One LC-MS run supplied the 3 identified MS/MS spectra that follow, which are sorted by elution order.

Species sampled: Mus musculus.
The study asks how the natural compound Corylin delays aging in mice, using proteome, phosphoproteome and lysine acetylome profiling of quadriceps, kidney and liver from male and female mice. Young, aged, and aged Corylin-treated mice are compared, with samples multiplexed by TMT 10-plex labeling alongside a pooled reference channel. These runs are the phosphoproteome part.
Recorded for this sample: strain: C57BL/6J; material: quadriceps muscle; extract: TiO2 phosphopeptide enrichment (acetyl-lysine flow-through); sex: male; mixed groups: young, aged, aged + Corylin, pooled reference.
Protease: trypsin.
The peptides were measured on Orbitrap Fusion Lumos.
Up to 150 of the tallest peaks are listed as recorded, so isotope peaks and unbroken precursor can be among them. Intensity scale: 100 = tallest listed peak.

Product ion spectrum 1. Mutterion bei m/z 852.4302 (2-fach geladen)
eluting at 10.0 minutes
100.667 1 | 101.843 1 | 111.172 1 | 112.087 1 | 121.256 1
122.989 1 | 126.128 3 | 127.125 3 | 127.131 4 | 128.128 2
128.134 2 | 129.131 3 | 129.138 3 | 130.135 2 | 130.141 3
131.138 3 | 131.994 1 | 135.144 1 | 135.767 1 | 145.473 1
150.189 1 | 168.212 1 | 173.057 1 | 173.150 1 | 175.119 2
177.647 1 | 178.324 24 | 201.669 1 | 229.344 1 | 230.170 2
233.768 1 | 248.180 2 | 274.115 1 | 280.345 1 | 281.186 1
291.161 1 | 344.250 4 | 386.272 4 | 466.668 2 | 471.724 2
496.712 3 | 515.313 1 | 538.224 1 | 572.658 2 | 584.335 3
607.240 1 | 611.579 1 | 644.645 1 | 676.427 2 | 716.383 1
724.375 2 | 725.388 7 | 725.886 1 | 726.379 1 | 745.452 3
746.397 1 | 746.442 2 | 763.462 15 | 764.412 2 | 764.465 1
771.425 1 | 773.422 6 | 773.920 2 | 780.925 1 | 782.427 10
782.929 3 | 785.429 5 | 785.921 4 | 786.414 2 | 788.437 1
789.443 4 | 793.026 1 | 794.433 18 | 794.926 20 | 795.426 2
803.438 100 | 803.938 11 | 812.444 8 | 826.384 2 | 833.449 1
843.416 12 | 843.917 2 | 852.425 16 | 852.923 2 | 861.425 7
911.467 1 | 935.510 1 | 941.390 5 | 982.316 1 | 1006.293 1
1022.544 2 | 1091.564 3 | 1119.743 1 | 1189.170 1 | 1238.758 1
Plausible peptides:
1) [TMT6plex]-RES[Phospho]SGDSK[TMT6plex]GSR	high, 95%
Precursor neutral mass: 1702.846 Da
Fragment ions: imm R-17 112.087 | reporter ion 126.128 | reporter ion 127.125 | reporter ion 127.131 | reporter ion 128.128 | reporter ion 128.134 | reporter ion 129.131 | reporter ion 129.138 | reporter ion 130.135 | reporter ion 130.141 | reporter ion 131.138 | int. GD 173.057 | y1 175.119 | whole tag 230.170 | b1 386.272 | b2 515.313 | b3-98 584.335 | y4 676.427 | b10-98^2 716.383 | y5-18 745.452 | y5-17 746.442 | y5 763.462 | y5 M+1 764.465 | parent-98^2 803.438 | parent-98^2 M+1 803.938 | parent-18^2 843.416 | parent-18^2 M+1 843.917 | parent^2 852.425 | parent^2 M+1 852.923 | y7 935.510 | b6 941.390 | y8 1022.544 | y9-98 1091.564

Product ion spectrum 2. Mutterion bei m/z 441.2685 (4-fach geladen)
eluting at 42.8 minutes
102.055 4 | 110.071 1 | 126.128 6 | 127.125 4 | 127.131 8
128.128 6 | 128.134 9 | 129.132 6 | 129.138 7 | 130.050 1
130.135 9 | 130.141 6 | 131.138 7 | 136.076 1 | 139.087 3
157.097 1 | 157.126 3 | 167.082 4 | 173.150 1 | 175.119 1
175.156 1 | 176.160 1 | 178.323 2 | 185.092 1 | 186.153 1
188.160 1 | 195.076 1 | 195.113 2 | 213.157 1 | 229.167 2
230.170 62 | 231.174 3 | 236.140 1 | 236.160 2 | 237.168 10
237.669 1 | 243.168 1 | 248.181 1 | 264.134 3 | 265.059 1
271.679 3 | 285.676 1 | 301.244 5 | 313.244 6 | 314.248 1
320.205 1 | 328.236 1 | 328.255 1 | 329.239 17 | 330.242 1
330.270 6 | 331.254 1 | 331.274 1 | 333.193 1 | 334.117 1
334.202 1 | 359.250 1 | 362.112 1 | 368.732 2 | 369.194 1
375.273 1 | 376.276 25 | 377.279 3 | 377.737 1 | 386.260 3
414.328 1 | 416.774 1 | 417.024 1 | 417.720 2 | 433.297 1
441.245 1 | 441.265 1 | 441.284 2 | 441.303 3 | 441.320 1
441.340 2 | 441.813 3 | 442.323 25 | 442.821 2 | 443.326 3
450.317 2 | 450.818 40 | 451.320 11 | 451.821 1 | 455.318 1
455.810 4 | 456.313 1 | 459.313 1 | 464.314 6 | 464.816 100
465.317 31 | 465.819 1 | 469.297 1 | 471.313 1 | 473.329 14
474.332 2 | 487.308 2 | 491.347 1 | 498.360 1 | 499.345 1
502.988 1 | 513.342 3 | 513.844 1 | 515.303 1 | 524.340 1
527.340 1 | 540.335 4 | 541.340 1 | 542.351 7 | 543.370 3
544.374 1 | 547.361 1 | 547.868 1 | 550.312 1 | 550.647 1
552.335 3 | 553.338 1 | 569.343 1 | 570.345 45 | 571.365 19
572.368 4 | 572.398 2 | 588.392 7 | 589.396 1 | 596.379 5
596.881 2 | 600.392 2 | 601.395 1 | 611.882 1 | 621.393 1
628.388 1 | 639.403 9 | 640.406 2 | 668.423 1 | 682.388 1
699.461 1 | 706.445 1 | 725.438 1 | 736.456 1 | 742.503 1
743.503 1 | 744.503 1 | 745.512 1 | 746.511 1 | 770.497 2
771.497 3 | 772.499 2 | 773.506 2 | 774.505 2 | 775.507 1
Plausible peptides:
1) [TMT6plex]-VLEK[TMT6plex]PPS[Phospho]PK[TMT6plex]	very high, 99%
Precursor neutral mass: 1761.045 Da
Fragment ions: imm E 102.055 | reporter ion 126.128 | reporter ion 127.125 | reporter ion 127.131 | reporter ion 128.128 | reporter ion 128.134 | reporter ion 129.132 | reporter ion 129.138 | reporter ion 130.135 | reporter ion 130.141 | reporter ion 131.138 | int. PP 195.113 | whole tag 230.170 | whole tag M+1 231.174 | y2^2 237.168 | y2^2 M+1 237.669 | int. PS[Phospho] 265.059 | y3-98^2 271.679 | a1 301.244 | y4-98^2 320.205 | b1 329.239 | b1 M+1 330.242 | y1-17 359.250 | int. PPS[Phospho] 362.112 | y5-98^2 368.732 | y4^2 369.194 | y1 376.276 | y1 M+1 377.279 | a2 414.328 | parent-98^4 416.774 | parent-98^4 M+1 417.024 | y5^2 417.720 | parent^4 441.265 | y2-18 455.318 | b4-18^2 455.810 | b4-18^2 M+1 456.313 | int. EK[TMT6plex]-28 459.313 | b4^2 464.816 | b4^2 M+1 465.317 | b4^2 M+2 465.819 | int. EK[TMT6plex]-18 469.297 | y2 473.329 | y2 M+1 474.332 | int. EK[TMT6plex] 487.308 | b5^2 513.342 | b5^2 M+1 513.844 | y3-98 542.351 | a3 543.370 | a3 M+1 544.374 | y6-98^2 547.361 | y6-98^2 M+1 547.868 | b3 571.365 | b3 M+1 572.368 | b7-98^2 596.379 | b7-98^2 M+1 596.881 | int. LEK[TMT6plex] 600.392 | int. LEK[TMT6plex] M+1 601.395 | y7-98^2 611.882 | y4-98 639.403 | y4-98 M+1 640.406 | y8-98^2 668.423 | y5-98 736.456

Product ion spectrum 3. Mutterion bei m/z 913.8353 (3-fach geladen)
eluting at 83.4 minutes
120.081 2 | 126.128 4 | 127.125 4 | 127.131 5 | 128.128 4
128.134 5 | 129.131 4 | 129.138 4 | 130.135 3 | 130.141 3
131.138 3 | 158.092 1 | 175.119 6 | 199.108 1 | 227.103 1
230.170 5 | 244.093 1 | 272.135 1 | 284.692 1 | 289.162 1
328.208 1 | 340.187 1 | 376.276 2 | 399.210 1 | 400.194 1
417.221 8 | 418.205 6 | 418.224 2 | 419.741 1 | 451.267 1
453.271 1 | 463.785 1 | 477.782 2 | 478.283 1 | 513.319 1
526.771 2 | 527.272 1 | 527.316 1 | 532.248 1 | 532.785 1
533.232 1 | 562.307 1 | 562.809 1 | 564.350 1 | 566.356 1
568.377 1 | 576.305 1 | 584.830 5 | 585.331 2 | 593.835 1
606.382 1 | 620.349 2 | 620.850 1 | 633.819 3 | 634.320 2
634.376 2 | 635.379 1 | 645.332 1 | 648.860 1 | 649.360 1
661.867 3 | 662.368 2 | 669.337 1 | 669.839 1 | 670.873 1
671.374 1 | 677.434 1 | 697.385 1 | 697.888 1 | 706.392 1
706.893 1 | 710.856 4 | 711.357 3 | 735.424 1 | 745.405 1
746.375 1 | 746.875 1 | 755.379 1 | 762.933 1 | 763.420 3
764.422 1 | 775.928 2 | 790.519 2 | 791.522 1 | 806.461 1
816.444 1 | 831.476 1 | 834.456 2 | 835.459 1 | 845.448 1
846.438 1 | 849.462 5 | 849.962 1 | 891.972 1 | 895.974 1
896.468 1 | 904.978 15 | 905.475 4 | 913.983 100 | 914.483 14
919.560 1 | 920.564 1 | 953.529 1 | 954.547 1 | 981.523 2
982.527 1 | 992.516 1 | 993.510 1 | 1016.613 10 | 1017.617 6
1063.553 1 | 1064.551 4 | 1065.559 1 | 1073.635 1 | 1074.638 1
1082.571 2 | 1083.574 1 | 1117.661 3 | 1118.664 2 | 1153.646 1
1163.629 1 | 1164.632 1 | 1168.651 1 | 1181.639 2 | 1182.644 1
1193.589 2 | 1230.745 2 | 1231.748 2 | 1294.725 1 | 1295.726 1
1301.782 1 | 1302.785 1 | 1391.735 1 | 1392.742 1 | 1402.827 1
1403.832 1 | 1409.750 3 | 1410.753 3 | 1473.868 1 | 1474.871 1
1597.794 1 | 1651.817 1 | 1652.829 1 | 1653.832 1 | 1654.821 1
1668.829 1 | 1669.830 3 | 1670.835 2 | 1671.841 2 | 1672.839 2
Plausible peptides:
1) [TMT6plex]-RLS[Phospho]SLGEVDATALTPELLLYIR	high, 90%
2) [TMT6plex]-RLSS[Phospho]LGEVDATALTPELLLYIR	very low, 5%
The fragments leave the site open.
Precursor neutral mass: 2738.484 Da
Fragment ions, taking the likeliest candidate: reporter ion 126.128 | reporter ion 127.125 | reporter ion 127.131 | reporter ion 128.128 | reporter ion 128.134 | reporter ion 129.131 | reporter ion 129.138 | reporter ion 130.135 | reporter ion 130.141 | reporter ion 131.138 | y1-17 158.092 | y1 175.119 | whole tag 230.170 | b3-98^2 284.692 | b4-98^2 328.208 | int. PEL 340.187 | y3 451.267 | int. PELL 453.271 | b7-98^2 477.782 | b7-98^2 M+1 478.283 | b7^2 526.771 | b7^2 M+1 527.272 | b8-98^2 527.316 | y4 564.350 | int. PELLL 566.356 | b3-98 568.377 | b8^2 576.305 | b9-98^2 584.830 | b9-98^2 M+1 585.331 | b10-98^2 620.349 | b10-98^2 M+1 620.850 | b9^2 633.819 | b9^2 M+1 634.320 | b10^2 669.337 | b10^2 M+1 669.839 | b11-98^2 670.873 | b11-98^2 M+1 671.374 | y5 677.434 | b12-98^2 706.392 | b12-98^2 M+1 706.893 | b11-18^2 710.856 | b11-18^2 M+1 711.357 | b12-18^2 746.375 | b12-18^2 M+1 746.875 | b12^2 755.379 | b13-98^2 762.933 | y6 790.519 | y6 M+1 791.522 | y7 919.560 | y7 M+1 920.564 | y8 1016.613 | y8 M+1 1017.617 | y9 1117.661 | y9 M+1 1118.664 | b9-98 1168.651 | y10 1230.745 | y10 M+1 1231.748 | y11 1301.782 | y11 M+1 1302.785 | y12 1402.827 | y12 M+1 1403.832 | y13 1473.868 | y13 M+1 1474.871